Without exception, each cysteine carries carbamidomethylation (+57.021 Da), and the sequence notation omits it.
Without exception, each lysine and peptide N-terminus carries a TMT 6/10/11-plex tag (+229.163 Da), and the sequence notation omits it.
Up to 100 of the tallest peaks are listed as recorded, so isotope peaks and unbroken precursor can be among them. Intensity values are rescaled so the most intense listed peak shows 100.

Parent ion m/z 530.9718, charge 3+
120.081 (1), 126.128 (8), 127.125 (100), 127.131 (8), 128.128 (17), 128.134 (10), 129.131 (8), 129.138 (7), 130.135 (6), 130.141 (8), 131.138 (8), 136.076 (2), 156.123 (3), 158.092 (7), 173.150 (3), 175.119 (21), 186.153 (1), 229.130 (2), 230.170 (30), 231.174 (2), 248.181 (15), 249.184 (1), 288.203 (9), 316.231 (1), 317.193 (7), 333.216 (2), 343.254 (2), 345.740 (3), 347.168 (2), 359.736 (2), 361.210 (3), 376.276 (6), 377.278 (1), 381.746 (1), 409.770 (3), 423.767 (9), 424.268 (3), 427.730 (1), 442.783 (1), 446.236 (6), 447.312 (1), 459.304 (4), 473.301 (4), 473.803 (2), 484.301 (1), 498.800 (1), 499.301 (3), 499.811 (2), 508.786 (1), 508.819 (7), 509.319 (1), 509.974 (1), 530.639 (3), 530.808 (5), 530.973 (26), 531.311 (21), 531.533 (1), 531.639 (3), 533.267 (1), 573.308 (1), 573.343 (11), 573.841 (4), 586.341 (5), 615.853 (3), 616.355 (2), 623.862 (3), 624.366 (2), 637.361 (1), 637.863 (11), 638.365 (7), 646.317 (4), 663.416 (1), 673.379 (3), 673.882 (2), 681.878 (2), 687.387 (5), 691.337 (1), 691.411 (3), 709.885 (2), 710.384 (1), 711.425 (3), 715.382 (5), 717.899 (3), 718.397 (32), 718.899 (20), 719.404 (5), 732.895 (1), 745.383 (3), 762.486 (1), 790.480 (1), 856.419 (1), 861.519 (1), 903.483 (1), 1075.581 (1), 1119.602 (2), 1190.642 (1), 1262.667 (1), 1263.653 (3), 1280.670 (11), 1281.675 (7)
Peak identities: 127.125: tag reporter, 230.170: cleaved tag, 530.973: parent(3+), 531.311: parent(3+) iso1, 175.119: y1, 128.128: tag reporter, 637.863: b7(2+), 573.343: b6(2+), 128.134: tag reporter, 423.767: b3(2+), 130.141: tag reporter, 126.128: tag reporter, 131.138: tag reporter, 127.131: tag reporter, 129.131: tag reporter, 129.138: tag reporter, 638.365: b7(2+) iso1, 158.092: y1-NH3, 508.819: b5(2+), 317.193: y3, 130.135: tag reporter, 446.236: y4, 573.841: b6(2+) iso1, 473.301: b4(2+), 646.317: y6, 424.268: b3(2+) iso1, 673.379: b8(2+), 615.853: y9(2+), 361.210: b1, 745.383: y7, 473.803: b4(2+) iso1, 229.130: y2-NH3, 231.174: cleaved tag iso1, 333.216: a1, 673.882: b8(2+) iso1, 499.811: b5-H2O(2+), 616.355: y9(2+) iso1, 359.736: b2(2+), 509.319: b5(2+) iso1, 856.419: y8-NH3
ID: MKQVAEEAAR (almost certain)
PTMs: only the fixed ones
Chemical formula: C62[13C]8H121N17[15N]2O20S
Theoretical neutral mass: 1589.8965 Da
Matched intensity: 65%
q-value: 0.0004

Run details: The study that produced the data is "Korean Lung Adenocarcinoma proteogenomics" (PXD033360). The analysed material came from Homo sapiens. Experimental condition: material: lung tissue; clinical group: never-smoker lung adenocarcinoma without EGFR or ALK alteration; extract: tryptic peptides, high-pH reversed-phase fraction, global proteome; fraction: 5. Protease for the digest: trypsin. Spectra were recorded on Q Exactive using HCD fragmentation.